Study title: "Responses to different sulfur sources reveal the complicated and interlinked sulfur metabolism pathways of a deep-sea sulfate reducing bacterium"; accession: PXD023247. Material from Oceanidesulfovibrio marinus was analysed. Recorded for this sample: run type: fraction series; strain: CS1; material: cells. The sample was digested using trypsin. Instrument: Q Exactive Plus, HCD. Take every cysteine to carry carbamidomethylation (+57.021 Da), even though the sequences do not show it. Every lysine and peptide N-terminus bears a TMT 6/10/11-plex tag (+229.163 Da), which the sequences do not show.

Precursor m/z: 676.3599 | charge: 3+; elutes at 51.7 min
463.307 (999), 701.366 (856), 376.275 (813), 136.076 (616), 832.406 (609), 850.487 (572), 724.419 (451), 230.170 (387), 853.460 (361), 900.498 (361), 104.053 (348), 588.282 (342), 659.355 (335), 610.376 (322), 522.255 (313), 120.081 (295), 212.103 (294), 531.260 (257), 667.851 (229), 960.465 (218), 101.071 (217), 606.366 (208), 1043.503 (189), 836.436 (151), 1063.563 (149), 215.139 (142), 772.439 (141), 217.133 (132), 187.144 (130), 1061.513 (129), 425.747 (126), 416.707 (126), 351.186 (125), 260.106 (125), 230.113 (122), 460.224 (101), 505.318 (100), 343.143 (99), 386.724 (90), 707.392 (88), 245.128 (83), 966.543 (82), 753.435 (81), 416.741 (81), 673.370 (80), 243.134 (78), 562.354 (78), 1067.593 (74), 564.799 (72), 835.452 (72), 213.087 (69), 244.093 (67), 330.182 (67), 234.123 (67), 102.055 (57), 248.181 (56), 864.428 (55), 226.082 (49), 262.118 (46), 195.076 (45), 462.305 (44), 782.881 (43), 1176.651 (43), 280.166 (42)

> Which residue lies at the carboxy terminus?
Lysine (K).

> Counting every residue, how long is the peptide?
13 amino acid residues.

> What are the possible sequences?
N[+0.9840]DQLMQTLENFSK
Match confidence: 85%
Other contenders: something unlisted (prob. 15%)

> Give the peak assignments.
| m/z | ion |
|---|---|
| 101.071 | immonium Q |
| 102.055 | immonium E |
| 104.053 | immonium M |
| 120.081 | immonium F |
| 187.144 | int. TL-CO |
| 212.103 | int. QT-H2O |
| 215.139 | int. TL |
| 230.113 | int. QT |
| 230.170 | cleaved tag |
| 234.123 | int. NF-CO |
| 243.134 | int. LE |
| 244.093 | int. DQ |
| 260.106 | int. MQ |
| 262.118 | int. NF |
| 376.275 | y1 |
| 460.224 | b2 |
| 463.307 | y2 |
| 588.282 | b3 |
| 610.376 | y3 |
| 673.370 | a4 |
| 701.366 | b4 |
| 707.392 | y4-NH3 |
| 724.419 | y4 |
| 832.406 | b5 |
| 835.452 | y5-H2O |
| 836.436 | y5-NH3 |
| 853.460 | y5 |
| 960.465 | b6 |
| 966.543 | y6 |
| 1043.503 | b7-H2O |
| 1061.513 | b7 |
| 1067.593 | y7 |

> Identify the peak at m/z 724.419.
m/z 724.419 is identified as y4, representing the last 4 residues (NFSK), charge 1+.